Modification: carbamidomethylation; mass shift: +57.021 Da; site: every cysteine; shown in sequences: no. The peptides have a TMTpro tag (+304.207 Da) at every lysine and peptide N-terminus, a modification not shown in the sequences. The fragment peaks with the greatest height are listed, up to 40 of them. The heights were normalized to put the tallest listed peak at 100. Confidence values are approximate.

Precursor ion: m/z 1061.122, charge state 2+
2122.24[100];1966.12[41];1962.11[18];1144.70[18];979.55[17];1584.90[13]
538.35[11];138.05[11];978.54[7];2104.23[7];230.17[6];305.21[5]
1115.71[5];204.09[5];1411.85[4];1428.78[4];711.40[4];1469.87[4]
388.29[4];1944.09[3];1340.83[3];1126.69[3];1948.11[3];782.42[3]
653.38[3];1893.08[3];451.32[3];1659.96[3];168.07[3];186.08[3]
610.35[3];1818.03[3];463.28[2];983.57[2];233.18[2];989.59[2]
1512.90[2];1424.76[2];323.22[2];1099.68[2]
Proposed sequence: GTFTKPVEDSK - 90%
Molecular formula: C77[13C]21H160N16[15N]6O28 | Calculated monoisotopic mass: 2120.2299 Da | Explained intensity: 12% | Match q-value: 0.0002 | Protein match: NADH:ubiquinone oxidoreductase subunit V3 (Ndufv3, G3V644) | Residues: 221-231 | Organism: Rattus norvegicus | Observed mass: 2120.229 Da
Peaks accounted for:
2122.24[100] ?;1966.12[41] ?;1962.11[18] ?;1144.70[18] ?;979.55[17] ?;1584.90[13] ?
538.35[11] y2;138.05[11] ?;978.54[7] y6;2104.23[7] ?;230.17[6] ?;305.21[5] tag ion
1115.71[5] ?;204.09[5] ?;1411.85[4] ?;1428.78[4] ?;711.40[4] b4;1469.87[4] ?
388.29[4] ?;1944.09[3] ?;1340.83[3] ?;1126.69[3] ?;1948.11[3] ?;782.42[3] y4
653.38[3] y3;1893.08[3] ?;451.32[3] y1;1659.96[3] ?;168.07[3] ?;186.08[3] ?
610.35[3] b3;1818.03[3] ?;463.28[2] b2;983.57[2] ?;233.18[2] ?;989.59[2] ?
1512.90[2] ?;1424.76[2] ?;323.22[2] ?;1099.68[2] ?

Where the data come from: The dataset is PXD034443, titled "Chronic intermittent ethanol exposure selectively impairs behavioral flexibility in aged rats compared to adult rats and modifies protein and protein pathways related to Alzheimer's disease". The specimen is from Rattus norvegicus. Sample details: material: hippocampus; time: young adult (8 weeks old at start); tmt mix: ethanol gavage and water gavage rats; fraction: 9. Digestion: trypsin. Spectra from Q Exactive HF.